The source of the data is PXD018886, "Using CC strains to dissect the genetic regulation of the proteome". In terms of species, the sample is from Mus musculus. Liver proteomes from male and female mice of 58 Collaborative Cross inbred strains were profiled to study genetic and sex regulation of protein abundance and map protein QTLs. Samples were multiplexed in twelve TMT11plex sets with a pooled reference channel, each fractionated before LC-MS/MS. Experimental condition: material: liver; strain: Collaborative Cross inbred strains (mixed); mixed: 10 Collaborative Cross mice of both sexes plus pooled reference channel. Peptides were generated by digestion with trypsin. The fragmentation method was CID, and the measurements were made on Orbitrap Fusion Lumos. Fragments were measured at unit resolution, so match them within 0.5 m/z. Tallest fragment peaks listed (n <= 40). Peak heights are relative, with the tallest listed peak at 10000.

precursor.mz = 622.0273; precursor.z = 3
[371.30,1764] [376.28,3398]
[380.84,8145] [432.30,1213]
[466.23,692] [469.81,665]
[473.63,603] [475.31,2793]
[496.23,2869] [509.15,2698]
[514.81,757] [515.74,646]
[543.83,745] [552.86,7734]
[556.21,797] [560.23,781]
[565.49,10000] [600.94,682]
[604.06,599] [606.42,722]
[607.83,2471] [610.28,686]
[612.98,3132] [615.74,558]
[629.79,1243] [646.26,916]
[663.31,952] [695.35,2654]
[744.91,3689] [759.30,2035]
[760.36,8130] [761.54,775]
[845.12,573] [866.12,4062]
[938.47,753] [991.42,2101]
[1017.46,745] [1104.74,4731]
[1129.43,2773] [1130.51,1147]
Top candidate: [TMT6plex]-VEYLEQLPGMVK[TMT6plex]
Match confidence: confident, 99%
Other possibilities: none
Elemental formula: C80[13C]8H144N16[15N]2O23S; Matched intensity: 67%; Backbone bonds with an ion: 8 of 11; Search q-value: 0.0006; Protein: Glutathione S-transferase Mu 4 (Gstm4, Q8R5I6); Protein positions: 125-136; Order taken from the database: V1-L4
Labelled peaks: 376.28 is y1+ | 475.31 is y2+ | 606.42 is y3+ | 663.31 is y4+ | 760.36 is y5+ | 380.84 is y5++ | 565.49 is y8++ | 432.30 is b5++ | 991.42 is b6+ | 496.23 is b6++ | 1104.74 is b7+ | 552.86 is b7++ | 629.79 is b9++ | 744.91 is b11++ | 646.26 is y4-NH3+ | 759.30 is y11-H2O++ | 543.83 is b7-H2O++ | 761.54 is y5+ 13C